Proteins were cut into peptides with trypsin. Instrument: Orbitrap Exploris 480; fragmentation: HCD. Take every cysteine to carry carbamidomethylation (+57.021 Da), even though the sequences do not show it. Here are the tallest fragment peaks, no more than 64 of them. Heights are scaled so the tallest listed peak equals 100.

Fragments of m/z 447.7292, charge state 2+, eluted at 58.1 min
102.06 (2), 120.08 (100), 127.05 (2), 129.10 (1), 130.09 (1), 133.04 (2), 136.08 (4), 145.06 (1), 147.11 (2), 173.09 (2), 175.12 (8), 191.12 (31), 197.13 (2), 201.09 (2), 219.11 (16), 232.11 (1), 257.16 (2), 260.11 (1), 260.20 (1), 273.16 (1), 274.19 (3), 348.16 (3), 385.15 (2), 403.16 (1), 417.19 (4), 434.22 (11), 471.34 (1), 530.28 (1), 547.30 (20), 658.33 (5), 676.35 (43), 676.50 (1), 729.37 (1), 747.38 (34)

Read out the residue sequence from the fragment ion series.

The 2+ precursor at m/z 447.7292 corresponds to a neutral mass of 893.444 Da.

The y ladder begins at 19.018 (water plus a proton) and is read from the C-terminus:
y1 175.12: +156.10 = R
y2 274.19: +99.07 = V
y3 434.22: +160.03 = C(+57.02)
y4 547.30: +113.08 = L/I
y5 676.35: +129.05 = E
y6 747.38: +71.03 = A
The whole peptide (MH+) lies 147.07 above the last y ion, matching F

b series | from N-terminus | start H+ (1.007):
b2 219.11: +218.10 = a gap that may be A + F (this step gives no order)
b3 348.16: +129.05 = E

The match is FAELCVR (calculated mass 893.443 Da). Telling L from I takes more than these masses.

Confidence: 0.99
Identified fragments: {"120.08": "immonium F", "676.35": "y(5)+", "747.38": "y(6)+", "191.12": "a(2)+", "547.30": "y(4)+", "219.11": "b(2)+", "434.22": "y(3)+", "175.12": "y(1)+", "658.33": "y(5)-H2O+", "417.19": "y(3)-NH3+", "348.16": "b(3)+", "274.19": "y(2)+", "102.06": "immonium E", "385.15": "int. ELC-H2O", "133.04": "immonium C(cam)", "201.09": "int. AE", "173.09": "int. AE-CO", "257.16": "y(2)-NH3+", "729.37": "y(6)-H2O+", "232.11": "int. CV-CO", "403.16": "int. ELC", "530.28": "y(4)-NH3+", "260.11": "int. CV"}